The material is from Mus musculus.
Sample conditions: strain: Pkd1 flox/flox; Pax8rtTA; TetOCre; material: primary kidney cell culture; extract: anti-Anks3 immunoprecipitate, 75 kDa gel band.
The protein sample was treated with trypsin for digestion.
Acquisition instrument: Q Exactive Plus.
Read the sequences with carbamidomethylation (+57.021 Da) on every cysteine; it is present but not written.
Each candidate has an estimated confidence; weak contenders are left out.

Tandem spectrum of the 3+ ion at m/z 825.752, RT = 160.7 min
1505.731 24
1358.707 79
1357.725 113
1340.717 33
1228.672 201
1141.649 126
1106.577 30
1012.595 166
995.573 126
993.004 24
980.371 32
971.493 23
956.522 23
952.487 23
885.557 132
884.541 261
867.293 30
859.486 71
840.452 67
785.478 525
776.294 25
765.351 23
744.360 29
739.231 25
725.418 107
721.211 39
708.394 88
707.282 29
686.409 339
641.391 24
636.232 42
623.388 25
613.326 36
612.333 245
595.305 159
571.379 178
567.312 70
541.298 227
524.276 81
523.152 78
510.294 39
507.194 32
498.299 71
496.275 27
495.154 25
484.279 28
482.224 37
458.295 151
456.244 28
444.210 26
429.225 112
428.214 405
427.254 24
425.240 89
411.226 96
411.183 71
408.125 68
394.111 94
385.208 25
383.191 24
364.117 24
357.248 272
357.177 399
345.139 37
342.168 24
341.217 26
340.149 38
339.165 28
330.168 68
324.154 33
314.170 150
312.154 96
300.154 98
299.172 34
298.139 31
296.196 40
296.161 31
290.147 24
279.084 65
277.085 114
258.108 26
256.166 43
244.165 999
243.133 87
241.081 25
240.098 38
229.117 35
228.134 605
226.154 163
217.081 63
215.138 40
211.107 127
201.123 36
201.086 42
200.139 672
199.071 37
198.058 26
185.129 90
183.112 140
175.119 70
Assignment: NLEALALDMM[+15.9949]ESEQVVDLTLPK - 0.80 or NLEALALDM[+15.9949]MESEQVVDLTLPK - 0.15
Protein match: X-ray repair cross-complementing protein 6 (Xrcc6, P23475); Location: 487-508; Species: Mus musculus
Fragment assignments for the leading candidate: 185.13 = int(AL); 199.07 = int(ES-H2O); 200.14 = a2; 201.09 = int(EA); 201.12 = int(LD-CO); 211.11 = b2-NH3; 215.14 = int(LT); 217.08 = int(ES); 226.15 = y2-H2O; 228.13 = b2; 229.12 = int(LD); 240.10 = int(EQ-H2O); 243.13 = int(LE); 244.17 = y2; 256.17 = int(ALA); 258.11 = int(EQ); 277.09 = int(M[+15.9949]E); 279.08 = int(MM[+15.9949]); 296.16 = int(LEA-H2O); 300.15 = int(ALD); 312.15 = int(DLT-H2O); 314.17 = int(LEA); 330.17 = int(DLT); 339.17 = b3-H2O; 340.15 = b3-NH3; 345.14 = int(SEQ); 357.18 = b3; 357.25 = y3; 364.12 = int(M[+15.9949]ES); 385.21 = int(EALA); 394.11 = int(DMM[+15.9949]); 408.13 = int(MM[+15.9949]E); 411.18 = b4-NH3; 427.25 = int(LEAL); 428.21 = b4; 444.21 = int(SEQV); 456.24 = int(EQVV); 458.30 = y4; 495.15 = int(MM[+15.9949]ES); 498.30 = y9-NH3²⁺; 507.19 = int(LDMM[+15.9949]); 523.15 = int(DMM[+15.9949]E); 524.28 = b5-NH3; 541.30 = b5; 571.38 = y5; 595.31 = b6-NH3; 612.33 = b6; 686.41 = y6; 708.39 = b7-NH3; 725.42 = b7; 744.36 = y13-NH3²⁺; 785.48 = y7; 840.45 = b8; 884.54 = y8; 971.49 = b9; 995.57 = y9-NH3; 1012.60 = y9; 1141.65 = y10; 1228.67 = y11; 1340.72 = y12-NH3; 1357.73 = y12